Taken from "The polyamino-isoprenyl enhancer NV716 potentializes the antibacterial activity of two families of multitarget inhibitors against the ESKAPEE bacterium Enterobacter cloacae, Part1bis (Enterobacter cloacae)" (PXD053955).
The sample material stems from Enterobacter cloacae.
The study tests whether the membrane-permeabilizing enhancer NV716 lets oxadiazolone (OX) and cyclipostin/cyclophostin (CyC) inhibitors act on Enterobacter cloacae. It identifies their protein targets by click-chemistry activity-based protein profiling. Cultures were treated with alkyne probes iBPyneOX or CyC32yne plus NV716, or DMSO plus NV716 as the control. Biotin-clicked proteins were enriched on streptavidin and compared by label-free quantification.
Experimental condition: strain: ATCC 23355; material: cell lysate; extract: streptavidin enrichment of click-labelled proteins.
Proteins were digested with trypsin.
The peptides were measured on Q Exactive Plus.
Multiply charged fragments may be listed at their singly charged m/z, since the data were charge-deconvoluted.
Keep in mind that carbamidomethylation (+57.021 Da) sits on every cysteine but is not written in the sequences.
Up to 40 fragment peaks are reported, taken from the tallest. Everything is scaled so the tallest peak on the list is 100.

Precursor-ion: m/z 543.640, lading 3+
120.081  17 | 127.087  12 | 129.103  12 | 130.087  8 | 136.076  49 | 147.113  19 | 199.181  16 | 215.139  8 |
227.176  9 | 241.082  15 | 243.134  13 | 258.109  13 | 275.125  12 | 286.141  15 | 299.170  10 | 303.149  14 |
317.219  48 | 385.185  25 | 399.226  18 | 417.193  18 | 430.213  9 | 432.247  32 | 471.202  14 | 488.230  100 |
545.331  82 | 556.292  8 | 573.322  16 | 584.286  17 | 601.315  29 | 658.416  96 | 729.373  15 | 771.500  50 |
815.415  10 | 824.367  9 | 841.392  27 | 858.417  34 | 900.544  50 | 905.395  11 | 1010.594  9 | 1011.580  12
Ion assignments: y1 +K 147.113, y7 900.544, b6 601.315, b7 +Q 729.373, y1-H2O 129.103, y1-NH3 130.087, y8-NH3 1011.580, b6-NH3 584.286
Best hit: SARQASQQWLARVK
Assignment confidence: weak, 60%
Observed mass: 1627.898 Da